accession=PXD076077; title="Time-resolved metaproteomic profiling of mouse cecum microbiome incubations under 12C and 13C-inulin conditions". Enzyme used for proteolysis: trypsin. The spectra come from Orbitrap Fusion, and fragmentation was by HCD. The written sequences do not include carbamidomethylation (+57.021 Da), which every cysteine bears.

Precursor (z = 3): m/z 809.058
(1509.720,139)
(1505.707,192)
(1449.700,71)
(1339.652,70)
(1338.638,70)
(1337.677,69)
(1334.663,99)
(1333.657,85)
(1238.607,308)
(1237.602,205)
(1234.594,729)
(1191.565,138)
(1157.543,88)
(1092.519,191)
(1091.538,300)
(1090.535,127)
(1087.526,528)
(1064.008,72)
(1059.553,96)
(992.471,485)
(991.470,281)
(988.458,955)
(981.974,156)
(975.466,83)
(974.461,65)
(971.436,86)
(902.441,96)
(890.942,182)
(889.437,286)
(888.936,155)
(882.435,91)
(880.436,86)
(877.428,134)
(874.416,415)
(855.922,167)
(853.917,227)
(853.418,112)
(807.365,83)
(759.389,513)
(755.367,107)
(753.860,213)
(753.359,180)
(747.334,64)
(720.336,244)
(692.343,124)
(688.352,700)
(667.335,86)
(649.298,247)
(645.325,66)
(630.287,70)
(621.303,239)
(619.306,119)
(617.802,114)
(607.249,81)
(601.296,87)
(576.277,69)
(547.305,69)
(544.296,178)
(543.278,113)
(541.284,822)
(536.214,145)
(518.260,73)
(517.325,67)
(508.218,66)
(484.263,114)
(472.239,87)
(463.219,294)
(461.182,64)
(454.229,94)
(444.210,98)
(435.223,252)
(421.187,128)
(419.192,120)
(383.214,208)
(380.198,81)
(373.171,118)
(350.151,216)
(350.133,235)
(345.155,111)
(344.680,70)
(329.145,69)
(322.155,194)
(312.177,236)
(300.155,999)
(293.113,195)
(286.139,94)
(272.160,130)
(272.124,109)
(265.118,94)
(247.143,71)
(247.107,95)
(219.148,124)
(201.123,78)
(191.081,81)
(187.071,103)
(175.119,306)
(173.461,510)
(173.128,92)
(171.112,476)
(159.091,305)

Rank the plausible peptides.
{"LGEYWASLGDVFVNDAFGTAHR": 0.99}

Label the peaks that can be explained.
159.091 [immonium W], 171.112 [b2], 173.128 [internal SL-28], 175.119 [y1], 187.071 [internal GE], 201.123 [internal SL], 219.148 [internal VF-28], 247.143 [internal VF], 265.118 [internal EY-28], 272.124 [internal GDV], 272.160 [a3], 286.139 [internal LGD], 293.113 [internal EY], 300.155 [b3], 312.177 [y2], 322.155 [internal YW-28], 329.145 [internal VND], 344.680 [y6^2], 345.155 [internal WAS], 350.133 [internal GEY], 350.151 [internal YW], 373.171 [internal SLGD], 380.198 [y7^2], 383.214 [y3], 419.192 [internal GDVF], 421.187 [internal YWA], 435.223 [a4], 463.219 [b4], 484.263 [y4], 508.218 [internal YWAS], 536.214 [internal GEYW], 541.284 [y5], 617.802 [y11^2], 621.303 [a5], 649.298 [b5], 667.335 [y12^2], 688.352 [y6], 692.343 [a6], 720.336 [b6], 753.359 [y14^2], 753.860 [y14^2 M+1], 759.389 [y7], 807.365 [b7], 853.418 [y16^2], 853.917 [y16^2 M+1], 874.416 [y8], 888.936 [y17^2], 889.437 [y17^2 M+1], 902.441 [b8-18], 971.436 [y9-17], 981.974 [y18^2], 988.458 [y9], 1087.526 [y10], 1191.565 [b11], 1234.594 [y11], 1333.657 [y12], 1334.663 [y12 M+1], 1338.638 [b12], 1339.652 [b12 M+1], 1505.707 [y14]